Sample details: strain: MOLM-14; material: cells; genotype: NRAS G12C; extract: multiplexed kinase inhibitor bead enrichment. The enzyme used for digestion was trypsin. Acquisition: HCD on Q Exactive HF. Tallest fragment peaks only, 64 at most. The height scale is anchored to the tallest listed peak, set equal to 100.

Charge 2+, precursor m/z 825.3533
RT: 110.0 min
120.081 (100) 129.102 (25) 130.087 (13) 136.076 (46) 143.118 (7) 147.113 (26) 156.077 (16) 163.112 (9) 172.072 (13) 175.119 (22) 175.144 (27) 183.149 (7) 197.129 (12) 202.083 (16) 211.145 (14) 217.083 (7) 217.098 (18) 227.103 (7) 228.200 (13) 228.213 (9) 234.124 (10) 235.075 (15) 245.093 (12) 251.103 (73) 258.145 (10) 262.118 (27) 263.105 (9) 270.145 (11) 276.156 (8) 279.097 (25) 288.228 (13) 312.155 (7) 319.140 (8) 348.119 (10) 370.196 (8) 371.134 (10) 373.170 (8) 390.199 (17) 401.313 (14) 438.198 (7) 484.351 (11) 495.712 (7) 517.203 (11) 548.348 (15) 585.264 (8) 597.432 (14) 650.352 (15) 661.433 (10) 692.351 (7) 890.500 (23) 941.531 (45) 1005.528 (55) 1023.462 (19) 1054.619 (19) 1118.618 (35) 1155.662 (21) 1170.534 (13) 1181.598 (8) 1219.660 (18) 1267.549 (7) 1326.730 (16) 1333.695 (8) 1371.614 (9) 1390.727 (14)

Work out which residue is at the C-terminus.
K, lysine.

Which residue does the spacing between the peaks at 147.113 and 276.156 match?
Gap: 129.043 | Match: glutamate (E) | Residue mass: 129.043

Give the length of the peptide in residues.
Number of residues: 13.

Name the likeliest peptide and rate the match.
* DYSNFDQ(deam)EFLNEK 95%

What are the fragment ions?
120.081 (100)[F immonium] 129.102 (25)[y(1)-H2O] 130.087 (13)[y(1)-NH3] 136.076 (46)[Y immonium] 143.118 (7)[?] 147.113 (26)[y(1)] 156.077 (16)[?] 163.112 (9)[?] 172.072 (13)[?] 175.119 (22)[?] 175.144 (27)[?] 183.149 (7)[?] 197.129 (12)[?] 202.083 (16)[?] 211.145 (14)[?] 217.083 (7)[?] 217.098 (18)[?] 227.103 (7)[?] 228.200 (13)[?] 228.213 (9)[?] 234.124 (10)[?] 235.075 (15)[?] 245.093 (12)[?] 251.103 (73)[a(2)] 258.145 (10)[y(2)-H2O] 262.118 (27)[?] 263.105 (9)[?] 270.145 (11)[?] 276.156 (8)[y(2)] 279.097 (25)[b(2)] 288.228 (13)[?] 312.155 (7)[?] 319.140 (8)[?] 348.119 (10)[b(3)-H2O] 370.196 (8)[?] 371.134 (10)[?] 373.170 (8)[y(3)-NH3] 390.199 (17)[y(3)] 401.313 (14)[?] 438.198 (7)[?] 484.351 (11)[?] 495.712 (7)[?] 517.203 (11)[?] 548.348 (15)[?] 585.264 (8)[?] 597.432 (14)[?] 650.352 (15)[y(5)] 661.433 (10)[?] 692.351 (7)[?] 890.500 (23)[?] 941.531 (45)[?] 1005.528 (55)[?] 1023.462 (19)[y(8)] 1054.619 (19)[?] 1118.618 (35)[?] 1155.662 (21)[?] 1170.534 (13)[y(9)] 1181.598 (8)[?] 1219.660 (18)[?] 1267.549 (7)[y(10)-NH3] 1326.730 (16)[?] 1333.695 (8)[?] 1371.614 (9)[y(11)] 1390.727 (14)[?]

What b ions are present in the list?
b2.

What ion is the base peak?
m/z 120.081 corresponds to F immonium, i.e. the immonium ion of phenylalanine.